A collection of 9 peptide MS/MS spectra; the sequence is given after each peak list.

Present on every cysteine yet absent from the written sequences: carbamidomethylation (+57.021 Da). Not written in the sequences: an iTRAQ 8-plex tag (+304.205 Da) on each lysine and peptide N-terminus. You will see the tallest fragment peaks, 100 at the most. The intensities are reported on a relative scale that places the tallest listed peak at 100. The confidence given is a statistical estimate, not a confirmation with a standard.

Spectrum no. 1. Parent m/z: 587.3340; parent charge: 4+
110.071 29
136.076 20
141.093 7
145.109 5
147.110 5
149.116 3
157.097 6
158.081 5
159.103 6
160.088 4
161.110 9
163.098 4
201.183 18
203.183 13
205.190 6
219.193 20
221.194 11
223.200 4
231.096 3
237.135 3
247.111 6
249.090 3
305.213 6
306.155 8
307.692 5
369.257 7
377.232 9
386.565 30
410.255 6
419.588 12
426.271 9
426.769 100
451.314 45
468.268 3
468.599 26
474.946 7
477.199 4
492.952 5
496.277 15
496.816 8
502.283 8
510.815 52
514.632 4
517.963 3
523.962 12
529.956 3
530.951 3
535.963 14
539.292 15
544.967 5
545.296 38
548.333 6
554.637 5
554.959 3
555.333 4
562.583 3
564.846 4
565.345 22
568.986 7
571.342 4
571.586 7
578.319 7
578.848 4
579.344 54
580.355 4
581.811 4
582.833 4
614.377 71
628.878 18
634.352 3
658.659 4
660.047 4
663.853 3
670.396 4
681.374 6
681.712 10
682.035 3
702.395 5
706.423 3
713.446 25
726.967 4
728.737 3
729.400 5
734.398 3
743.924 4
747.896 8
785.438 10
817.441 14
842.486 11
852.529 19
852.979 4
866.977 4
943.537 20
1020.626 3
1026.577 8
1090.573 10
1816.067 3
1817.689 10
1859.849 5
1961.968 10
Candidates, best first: {"KDPAHVM(+15.99)TEVYK": "99%"}
Theoretical neutral mass: 2345.3181 Da
Peak labels:
- 451.314: y1
- 614.377: y2
- 307.692: y2(2+)
- 713.446: y3
- 842.486: y4
- 943.537: y5
- 1090.573: y6
- 663.853: y8(2+)
- 747.896: y10(2+)
- 369.257: b1(2+)
- 852.529: b2
- 426.769: b2(2+)
- 1020.626: b4
- 510.815: b4(2+)
- 579.344: b5(2+)
- 386.565: b5(3+)
- 628.878: b6(2+)
- 419.588: b6(3+)
- 702.395: b7(2+)
- 468.599: b7(3+)
- 502.283: b8(3+)
- 817.441: b9(2+)
- 545.296: b9(3+)
- 866.977: b10(2+)
- 578.319: b10(3+)
- 1026.577: y6-CH4SO
- 571.342: precursor-CH4SO(4+)
- 582.833: precursor-H2O(4+)
- 231.096: int TE
- 237.135: int HV
- 247.111: int VM(+15.99)
- 249.090: int M(+15.99)T
- 306.155: int PAH
- 477.199: int VM(+15.99)TE
- 110.071: imm H
- 136.076: imm Y
- 305.213: tag ion
- 571.586: precursor-CH4SO(4+) iso1

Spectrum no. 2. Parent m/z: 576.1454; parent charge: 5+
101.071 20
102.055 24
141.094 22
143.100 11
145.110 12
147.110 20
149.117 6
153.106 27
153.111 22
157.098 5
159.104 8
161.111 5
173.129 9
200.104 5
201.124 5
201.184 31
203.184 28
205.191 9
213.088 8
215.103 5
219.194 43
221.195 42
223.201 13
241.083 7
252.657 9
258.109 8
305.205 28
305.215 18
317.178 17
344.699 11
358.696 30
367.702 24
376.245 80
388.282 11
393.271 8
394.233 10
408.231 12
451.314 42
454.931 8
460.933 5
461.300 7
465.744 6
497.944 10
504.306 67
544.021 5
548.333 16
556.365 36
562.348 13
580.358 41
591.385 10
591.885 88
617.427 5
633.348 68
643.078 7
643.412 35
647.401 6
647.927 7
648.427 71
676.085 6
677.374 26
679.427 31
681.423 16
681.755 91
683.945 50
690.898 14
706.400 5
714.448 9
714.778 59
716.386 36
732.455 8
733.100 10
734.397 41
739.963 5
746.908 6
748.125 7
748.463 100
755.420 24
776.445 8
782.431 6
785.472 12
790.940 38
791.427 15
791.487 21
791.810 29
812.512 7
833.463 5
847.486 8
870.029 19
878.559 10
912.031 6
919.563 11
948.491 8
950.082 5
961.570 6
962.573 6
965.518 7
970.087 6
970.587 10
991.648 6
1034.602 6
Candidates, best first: {"AQETVDKEAIAKVEK as its M+1 isotope": "99%"}
Theoretical neutral mass: 2874.7101 Da
Peak labels:
- 451.314: y1
- 580.358: y2
- 679.427: y3
- 556.365: y4(2+)
- 591.885: y5(2+)
- 648.427: y6(2+)
- 683.945: y7(2+)
- 748.463: y8(2+)
- 643.412: y9(3+)
- 681.755: y10(3+)
- 714.778: y11(3+)
- 376.245: b1
- 504.306: b2
- 633.348: b3
- 734.397: b4
- 833.463: b5
- 948.491: b6
- 690.898: b7(2+)
- 755.420: b8(2+)
- 790.940: b9(2+)
- 847.486: b10(2+)
- 733.100: b12(3+)
- 562.348: y2-H2O
- 716.386: b4-H2O
- 746.908: b8-NH3(2+)
- 782.431: b9-NH3(2+)
- 706.400: a4
- 173.129: int TV-CO
- 201.124: int TV
- 215.103: int VD
- 258.109: int QE
- 548.333: int DK
- 617.427: int IAK
- 647.401: int VDK
- 677.374: int DKE
- 732.455: int AKVE
- 776.445: int VDKE
- 101.071: imm Q
- 102.055: imm E
- 305.215: tag ion

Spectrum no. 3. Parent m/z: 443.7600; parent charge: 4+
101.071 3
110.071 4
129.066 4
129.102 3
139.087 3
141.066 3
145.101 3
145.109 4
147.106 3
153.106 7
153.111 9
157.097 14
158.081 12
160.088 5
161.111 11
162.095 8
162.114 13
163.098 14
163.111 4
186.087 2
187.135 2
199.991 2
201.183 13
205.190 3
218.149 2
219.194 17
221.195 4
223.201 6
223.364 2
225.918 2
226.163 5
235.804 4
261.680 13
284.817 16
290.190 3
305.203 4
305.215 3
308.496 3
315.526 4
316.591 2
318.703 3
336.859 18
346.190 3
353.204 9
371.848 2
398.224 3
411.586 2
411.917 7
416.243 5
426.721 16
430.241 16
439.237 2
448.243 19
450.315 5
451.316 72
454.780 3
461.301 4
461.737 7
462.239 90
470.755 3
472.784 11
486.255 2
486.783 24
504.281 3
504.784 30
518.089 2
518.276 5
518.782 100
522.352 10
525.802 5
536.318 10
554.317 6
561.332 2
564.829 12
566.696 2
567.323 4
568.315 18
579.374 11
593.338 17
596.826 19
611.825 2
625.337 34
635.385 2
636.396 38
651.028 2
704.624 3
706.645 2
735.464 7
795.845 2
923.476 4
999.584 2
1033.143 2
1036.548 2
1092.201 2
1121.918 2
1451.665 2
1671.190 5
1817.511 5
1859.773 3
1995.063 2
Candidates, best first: {"RPM(+15.99)M(+15.99)AIVGGAK as its M+1 isotope": "90%", "RP(+15.99)MM(+15.99)AIVGGAK as its M+1 isotope": "10%"}
The doubt is over which residue is modified.
Theoretical neutral mass: 1770.0106 Da
Peak labels (best match):
- 451.316: y1
- 226.163: y1(2+)
- 522.352: y2
- 261.680: y2(2+)
- 579.374: y3
- 290.190: y3(2+)
- 636.396: y4
- 318.703: y4(2+)
- 735.464: y5
- 353.204: b3(2+)
- 426.721: b4(2+)
- 923.476: b5
- 462.239: b5(2+)
- 1036.548: b6
- 518.782: b6(2+)
- 568.315: b7(2+)
- 596.826: b8(2+)
- 625.337: b9(2+)
- 101.071: int GA-CO
- 129.066: int GA
- 129.102: int VG-CO
- 157.097: int VG
- 186.087: int GGA
- 305.215: tag ion

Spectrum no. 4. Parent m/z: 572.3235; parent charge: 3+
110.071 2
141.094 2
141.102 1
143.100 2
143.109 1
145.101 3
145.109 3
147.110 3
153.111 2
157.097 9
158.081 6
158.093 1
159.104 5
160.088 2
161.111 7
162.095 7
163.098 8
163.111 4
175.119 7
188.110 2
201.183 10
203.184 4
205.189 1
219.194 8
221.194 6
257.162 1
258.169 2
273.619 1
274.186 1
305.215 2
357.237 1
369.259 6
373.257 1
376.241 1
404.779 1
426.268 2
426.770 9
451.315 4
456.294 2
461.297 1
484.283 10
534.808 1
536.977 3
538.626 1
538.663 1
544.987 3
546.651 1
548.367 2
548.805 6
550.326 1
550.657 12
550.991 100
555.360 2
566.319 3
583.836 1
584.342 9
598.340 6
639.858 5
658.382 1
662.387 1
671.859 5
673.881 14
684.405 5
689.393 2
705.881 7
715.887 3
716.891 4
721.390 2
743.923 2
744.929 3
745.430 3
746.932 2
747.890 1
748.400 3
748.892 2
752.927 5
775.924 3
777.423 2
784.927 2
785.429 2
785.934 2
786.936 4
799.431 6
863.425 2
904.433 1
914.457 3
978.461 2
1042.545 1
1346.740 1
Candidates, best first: {"KDDEVM(+15.99)VVR": "99%"}
Theoretical neutral mass: 1713.9545 Da
Peak labels:
- 175.119: y1
- 274.186: y2
- 373.257: y3
- 748.400: y6
- 863.425: y7
- 978.461: y8
- 369.259: b1(2+)
- 426.770: b2(2+)
- 484.283: b3(2+)
- 548.805: b4(2+)
- 598.340: b5(2+)
- 671.859: b6(2+)
- 721.390: b7(2+)
- 158.093: y1-NH3
- 257.162: y2-NH3
- 456.294: y4-CH4SO
- 555.360: y5-CH4SO
- 684.405: y6-CH4SO
- 799.431: y7-CH4SO
- 914.457: y8-CH4SO
- 550.991: precursor-CH4SO(3+)
- 566.319: precursor-H2O(3+)
- 305.215: tag ion

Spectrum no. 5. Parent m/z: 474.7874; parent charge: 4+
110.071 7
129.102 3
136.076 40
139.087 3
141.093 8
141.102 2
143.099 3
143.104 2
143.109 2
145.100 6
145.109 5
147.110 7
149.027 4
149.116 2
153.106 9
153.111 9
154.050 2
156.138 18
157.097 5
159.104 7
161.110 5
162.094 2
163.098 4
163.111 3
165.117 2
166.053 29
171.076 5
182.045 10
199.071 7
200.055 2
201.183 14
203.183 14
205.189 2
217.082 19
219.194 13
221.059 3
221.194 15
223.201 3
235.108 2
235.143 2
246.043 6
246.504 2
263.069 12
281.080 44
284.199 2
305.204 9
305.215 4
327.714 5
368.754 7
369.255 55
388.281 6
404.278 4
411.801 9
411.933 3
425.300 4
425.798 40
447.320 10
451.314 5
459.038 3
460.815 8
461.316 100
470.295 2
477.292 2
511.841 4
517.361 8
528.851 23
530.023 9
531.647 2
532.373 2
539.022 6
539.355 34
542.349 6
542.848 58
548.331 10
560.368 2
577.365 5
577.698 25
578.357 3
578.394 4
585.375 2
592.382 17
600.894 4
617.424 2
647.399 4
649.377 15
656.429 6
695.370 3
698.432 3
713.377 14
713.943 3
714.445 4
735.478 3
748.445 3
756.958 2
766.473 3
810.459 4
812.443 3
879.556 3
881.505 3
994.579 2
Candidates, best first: {"KIAYVKDM(+15.99)": "99%"}
Theoretical neutral mass: 1895.1318 Da
Peak labels:
- 166.053: y1
- 281.080: y2
- 713.377: y3
- 812.443: y4
- 369.255: b1(2+)
- 425.798: b2(2+)
- 461.316: b3(2+)
- 542.848: b4(2+)
- 592.382: b5(2+)
- 539.355: b6(3+)
- 577.698: b7(3+)
- 217.082: y2-CH4SO
- 263.069: y2-H2O
- 649.377: y3-CH4SO
- 695.370: y3-H2O
- 748.445: y4-CH4SO
- 235.108: int AY
- 532.373: int VK
- 548.331: int KD
- 647.399: int VKD
- 766.473: int AYVK
- 810.459: int YVKD
- 136.076: imm Y
- 305.215: tag ion

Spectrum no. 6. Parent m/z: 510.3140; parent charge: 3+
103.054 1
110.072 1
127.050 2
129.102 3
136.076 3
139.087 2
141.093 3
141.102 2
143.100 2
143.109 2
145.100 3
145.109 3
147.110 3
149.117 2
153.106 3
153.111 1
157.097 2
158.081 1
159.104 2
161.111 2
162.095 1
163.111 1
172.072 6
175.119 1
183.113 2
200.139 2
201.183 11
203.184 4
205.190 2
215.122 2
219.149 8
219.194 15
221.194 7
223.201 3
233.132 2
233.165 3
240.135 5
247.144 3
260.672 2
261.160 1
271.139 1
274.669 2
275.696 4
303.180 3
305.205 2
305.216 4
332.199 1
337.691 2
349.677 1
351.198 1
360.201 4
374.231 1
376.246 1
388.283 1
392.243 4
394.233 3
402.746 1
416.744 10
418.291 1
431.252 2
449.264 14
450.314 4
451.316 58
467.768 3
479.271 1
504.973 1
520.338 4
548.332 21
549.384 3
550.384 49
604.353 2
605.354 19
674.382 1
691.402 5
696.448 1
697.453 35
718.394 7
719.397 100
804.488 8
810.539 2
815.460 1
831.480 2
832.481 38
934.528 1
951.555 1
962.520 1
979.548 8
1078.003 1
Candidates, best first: {"SGVGNIFVK": "99%"}
Theoretical neutral mass: 1527.9234 Da
Peak labels:
- 451.316: y1
- 550.384: y2
- 275.696: y2(2+)
- 697.453: y3
- 810.539: y4
- 392.243: b1
- 449.264: b2
- 548.332: b3
- 605.354: b4
- 719.397: b5
- 832.481: b6
- 979.548: b7
- 431.252: b2-H2O
- 815.460: b6-NH3
- 962.520: b7-NH3
- 520.338: a3
- 691.402: a5
- 804.488: a6
- 951.555: a7
- 129.102: int GV-CO
- 157.097: int GV
- 172.072: int GN
- 219.149: int FV-CO
- 233.165: int IF-CO
- 247.144: int FV
- 261.160: int IF
- 271.139: int VGN
- 305.216: tag ion

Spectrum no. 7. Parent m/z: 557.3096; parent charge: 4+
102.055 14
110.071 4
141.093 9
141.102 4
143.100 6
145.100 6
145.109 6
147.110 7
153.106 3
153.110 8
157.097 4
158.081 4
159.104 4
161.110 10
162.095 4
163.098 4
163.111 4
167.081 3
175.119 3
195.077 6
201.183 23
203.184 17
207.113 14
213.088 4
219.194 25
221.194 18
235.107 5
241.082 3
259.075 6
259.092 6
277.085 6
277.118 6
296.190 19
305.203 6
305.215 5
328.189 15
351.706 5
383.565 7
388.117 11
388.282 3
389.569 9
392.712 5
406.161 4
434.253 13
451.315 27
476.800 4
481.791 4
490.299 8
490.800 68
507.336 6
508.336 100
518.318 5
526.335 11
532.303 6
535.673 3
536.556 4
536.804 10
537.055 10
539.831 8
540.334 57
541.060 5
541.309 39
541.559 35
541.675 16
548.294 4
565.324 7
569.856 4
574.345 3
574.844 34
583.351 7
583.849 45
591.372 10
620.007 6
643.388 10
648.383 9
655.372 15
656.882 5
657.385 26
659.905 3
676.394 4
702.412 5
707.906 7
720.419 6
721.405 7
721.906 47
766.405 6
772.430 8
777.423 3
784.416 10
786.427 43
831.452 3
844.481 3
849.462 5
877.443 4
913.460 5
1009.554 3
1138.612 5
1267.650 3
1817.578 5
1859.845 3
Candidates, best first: {"EGGKVSFEEM(+15.99)GK": "99%"}
Theoretical neutral mass: 2225.2130 Da
Peak labels:
- 451.315: y1
- 508.336: y2
- 655.372: y3
- 328.189: y3(2+)
- 784.416: y4
- 392.712: y4(2+)
- 913.460: y5
- 434.253: b1
- 548.294: b3
- 490.800: b4(2+)
- 540.334: b5(2+)
- 583.849: b6(2+)
- 657.385: b7(2+)
- 721.906: b8(2+)
- 786.427: b9(2+)
- 591.372: y3-CH4SO
- 296.190: y3-CH4SO(2+)
- 720.419: y4-CH4SO
- 766.405: y4-H2O
- 849.462: y5-CH4SO
- 831.452: y9-NH3(2+)
- 481.791: b4-H2O(2+)
- 574.844: b6-H2O(2+)
- 648.383: b7-H2O(2+)
- 777.423: b9-H2O(2+)
- 541.309: precursor-CH4SO(4+)
- 207.113: int SF-CO
- 235.107: int SF
- 241.082: int EE-H2O
- 259.075: int EM(+15.99)-H2O
- 259.092: int EE
- 277.085: int EM(+15.99)
- 277.118: int FE
- 406.161: int FEE
- 102.055: imm E
- 305.215: tag ion
- 541.559: precursor-CH4SO(4+) iso1

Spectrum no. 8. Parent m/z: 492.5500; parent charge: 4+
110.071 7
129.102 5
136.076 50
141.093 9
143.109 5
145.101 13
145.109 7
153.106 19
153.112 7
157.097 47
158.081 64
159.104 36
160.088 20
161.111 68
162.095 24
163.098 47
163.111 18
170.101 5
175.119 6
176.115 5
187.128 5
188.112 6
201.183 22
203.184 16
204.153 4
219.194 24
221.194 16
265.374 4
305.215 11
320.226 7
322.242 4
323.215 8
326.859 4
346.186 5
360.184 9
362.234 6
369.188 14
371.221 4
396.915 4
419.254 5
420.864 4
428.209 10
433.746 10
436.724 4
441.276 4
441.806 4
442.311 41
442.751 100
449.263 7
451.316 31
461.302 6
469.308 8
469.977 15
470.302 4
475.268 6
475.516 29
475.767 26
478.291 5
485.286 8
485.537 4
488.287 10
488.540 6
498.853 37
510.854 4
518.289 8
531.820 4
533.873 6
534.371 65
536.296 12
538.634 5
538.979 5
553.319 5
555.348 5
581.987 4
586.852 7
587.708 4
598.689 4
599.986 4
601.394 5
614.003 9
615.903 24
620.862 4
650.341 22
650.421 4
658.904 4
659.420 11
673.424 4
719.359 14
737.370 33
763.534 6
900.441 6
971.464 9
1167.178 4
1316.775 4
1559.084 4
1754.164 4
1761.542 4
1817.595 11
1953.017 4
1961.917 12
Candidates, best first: {"GSSNSYAIKK": "99%"}
Theoretical neutral mass: 1966.1616 Da
Peak labels:
- 451.316: y1
- 442.311: y2(2+)
- 498.853: y3(2+)
- 534.371: y4(2+)
- 615.903: y5(2+)
- 659.420: y6(2+)
- 362.234: b1
- 449.263: b2
- 536.296: b3
- 650.341: b4
- 737.370: b5
- 900.441: b6
- 971.464: b7
- 518.289: b3-H2O
- 719.359: b5-H2O
- 488.287: precursor-NH3(4+)
- 136.076: imm Y
- 305.215: tag ion
- 488.540: precursor-NH3(4+) iso1

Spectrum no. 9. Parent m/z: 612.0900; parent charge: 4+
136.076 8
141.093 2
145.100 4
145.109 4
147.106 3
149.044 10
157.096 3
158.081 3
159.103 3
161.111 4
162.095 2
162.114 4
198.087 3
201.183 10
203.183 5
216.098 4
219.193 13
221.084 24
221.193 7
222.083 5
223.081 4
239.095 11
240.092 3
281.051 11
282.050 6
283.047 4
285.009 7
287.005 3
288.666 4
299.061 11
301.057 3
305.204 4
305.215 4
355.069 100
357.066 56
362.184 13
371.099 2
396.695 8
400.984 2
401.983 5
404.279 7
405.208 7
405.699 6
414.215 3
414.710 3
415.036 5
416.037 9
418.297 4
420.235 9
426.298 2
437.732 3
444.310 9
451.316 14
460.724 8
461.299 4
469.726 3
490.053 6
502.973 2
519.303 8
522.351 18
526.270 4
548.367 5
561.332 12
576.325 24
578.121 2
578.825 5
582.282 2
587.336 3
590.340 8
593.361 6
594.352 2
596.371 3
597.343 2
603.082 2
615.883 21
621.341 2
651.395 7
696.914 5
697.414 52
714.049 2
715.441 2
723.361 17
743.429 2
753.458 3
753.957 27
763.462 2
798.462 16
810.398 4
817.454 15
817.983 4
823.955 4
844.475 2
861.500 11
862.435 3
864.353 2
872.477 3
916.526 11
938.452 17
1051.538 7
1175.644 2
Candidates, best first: {"DVGM(+15.99)SQIYKFEAK as its M+1 isotope": "99%"}
Theoretical neutral mass: 2443.3549 Da
Peak labels:
- 451.316: y1
- 522.351: y2
- 651.395: y3
- 798.462: y4
- 615.883: y5(2+)
- 697.414: y6(2+)
- 753.957: y7(2+)
- 502.973: y7(3+)
- 817.983: y8(2+)
- 861.500: y9(2+)
- 420.235: b1
- 519.303: b2
- 576.325: b3
- 723.361: b4
- 810.398: b5
- 938.452: b6
- 1051.538: b7
- 823.955: b9(2+)
- 405.208: int QIY
- 743.429: int YKF
- 872.477: int YKFE
- 136.076: imm Y
- 305.215: tag ion

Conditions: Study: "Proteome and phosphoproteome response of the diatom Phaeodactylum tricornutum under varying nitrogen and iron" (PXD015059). Species sampled: Phaeodactylum tricornutum. The instrument used was LTQ Orbitrap Velos.